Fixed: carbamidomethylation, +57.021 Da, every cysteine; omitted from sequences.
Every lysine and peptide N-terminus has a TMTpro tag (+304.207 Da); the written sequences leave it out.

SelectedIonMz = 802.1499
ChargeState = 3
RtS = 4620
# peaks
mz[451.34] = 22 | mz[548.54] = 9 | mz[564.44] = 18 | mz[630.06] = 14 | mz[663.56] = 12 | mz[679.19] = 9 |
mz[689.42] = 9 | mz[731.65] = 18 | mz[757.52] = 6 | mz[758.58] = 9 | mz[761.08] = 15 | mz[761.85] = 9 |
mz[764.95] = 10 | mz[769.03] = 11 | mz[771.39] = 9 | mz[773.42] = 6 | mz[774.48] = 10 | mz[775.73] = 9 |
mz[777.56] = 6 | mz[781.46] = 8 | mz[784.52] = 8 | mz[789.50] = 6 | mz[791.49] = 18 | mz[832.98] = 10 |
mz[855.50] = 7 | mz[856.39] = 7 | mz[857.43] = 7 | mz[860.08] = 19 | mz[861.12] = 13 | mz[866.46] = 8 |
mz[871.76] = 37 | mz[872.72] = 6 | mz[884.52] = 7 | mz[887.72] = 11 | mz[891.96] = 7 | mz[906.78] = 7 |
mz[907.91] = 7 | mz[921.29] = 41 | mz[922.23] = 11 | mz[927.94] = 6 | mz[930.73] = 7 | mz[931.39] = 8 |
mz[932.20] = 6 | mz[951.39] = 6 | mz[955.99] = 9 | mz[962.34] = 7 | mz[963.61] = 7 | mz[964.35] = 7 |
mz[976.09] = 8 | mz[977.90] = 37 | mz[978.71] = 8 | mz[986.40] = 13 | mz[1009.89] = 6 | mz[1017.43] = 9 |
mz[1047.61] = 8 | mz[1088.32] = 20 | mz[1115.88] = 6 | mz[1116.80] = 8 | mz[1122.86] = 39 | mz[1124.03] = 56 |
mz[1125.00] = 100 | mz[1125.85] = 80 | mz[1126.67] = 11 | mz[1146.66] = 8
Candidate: ESYSIYVYKVLK
Chance of being right: 99%
Runners-up: none
Precursor error: +1.8 ppm
Intensity explained: 28%
Backbone bonds with an ion: 9 of 11
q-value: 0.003
Observed mass: 2403.428 Da
Order not fixed by the main ion series: S2-S4
Marked peaks: 451.34 [y1]; 548.54 [y4^2+]; 564.44 [y2]; 630.06 [y5^2+]; 663.56 [y3]; 761.08 [y7^2+]; 771.39 [b4]; 866.46 [b5-18]; 871.76 [b9^2+]; 884.52 [b5]; 921.29 [b10^2+]; 977.90 [b11^2+]; 986.40 [y11^2+]; 1047.61 [b6]; 1146.66 [b7]

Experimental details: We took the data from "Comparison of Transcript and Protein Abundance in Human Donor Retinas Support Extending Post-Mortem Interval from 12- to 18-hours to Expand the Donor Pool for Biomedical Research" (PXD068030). Taxon: Homo sapiens. The sample: material: retina (macular punch inferior to fovea); mixed in multiplex: post-mortem interval 12 h and 18 h, 7 donors; fraction: high pH fraction 40% acetonitrile. Digestion enzyme: trypsin. Mass spectrometer: Orbitrap Eclipse. Fragmentation method: CID. Fragments were measured at unit resolution, so match them within 0.5 m/z.